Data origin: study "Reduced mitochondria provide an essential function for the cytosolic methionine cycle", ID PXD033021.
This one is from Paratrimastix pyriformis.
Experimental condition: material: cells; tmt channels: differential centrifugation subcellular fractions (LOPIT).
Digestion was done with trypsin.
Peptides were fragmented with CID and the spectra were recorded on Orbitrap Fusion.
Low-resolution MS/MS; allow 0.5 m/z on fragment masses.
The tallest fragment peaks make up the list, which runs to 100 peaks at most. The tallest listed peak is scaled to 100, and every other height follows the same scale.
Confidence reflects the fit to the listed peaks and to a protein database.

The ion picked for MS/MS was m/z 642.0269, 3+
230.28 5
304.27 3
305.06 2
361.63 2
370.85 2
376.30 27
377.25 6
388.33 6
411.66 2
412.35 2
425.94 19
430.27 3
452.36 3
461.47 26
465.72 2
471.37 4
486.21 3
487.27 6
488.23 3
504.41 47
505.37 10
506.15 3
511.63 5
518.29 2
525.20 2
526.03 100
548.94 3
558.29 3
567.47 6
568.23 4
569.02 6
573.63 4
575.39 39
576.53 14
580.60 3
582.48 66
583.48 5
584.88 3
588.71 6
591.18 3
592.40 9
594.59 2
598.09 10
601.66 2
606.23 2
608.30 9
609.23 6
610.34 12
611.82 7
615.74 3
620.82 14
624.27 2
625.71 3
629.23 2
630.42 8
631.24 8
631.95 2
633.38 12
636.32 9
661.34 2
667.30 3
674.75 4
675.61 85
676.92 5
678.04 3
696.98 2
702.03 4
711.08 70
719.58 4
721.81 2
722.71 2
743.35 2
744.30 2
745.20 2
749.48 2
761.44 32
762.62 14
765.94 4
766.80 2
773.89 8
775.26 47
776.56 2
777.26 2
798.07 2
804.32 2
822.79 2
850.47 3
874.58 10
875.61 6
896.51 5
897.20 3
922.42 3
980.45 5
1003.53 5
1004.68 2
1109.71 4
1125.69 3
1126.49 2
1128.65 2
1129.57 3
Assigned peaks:
376.30: y1
377.25: y1 iso1
425.94: b6++
461.47: b7++
471.37: b2
504.41: y2
505.37: y2 iso1
526.03: b8++
575.39: y3
576.53: y3 iso1
582.48: b9++
608.30: b3
630.42: y10++
636.32: precursor-H2O+++
675.61: b11++
711.08: b12++
761.44: y5
762.62: y5 iso1
775.26: b13++
850.47: b6
874.58: y6
875.61: y6 iso1
1003.53: y7
1004.68: y7 iso1
Peptide candidates:
* (tmt)-QLHGGQAEIDAAQK(tmt) - confident, 99%
Molecular formula: C77[13C]8H140N22[15N]2O26; Calculated mass: 1923.0580 Da; Precursor error: +0.5 ppm; Explained intensity: 69%; Backbone bonds with an ion: 10 of 13; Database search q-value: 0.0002; From protein: Uncharacterized protein (PAPYR_1356, A0ABQ8UTL2); Taxon: Paratrimastix pyriformis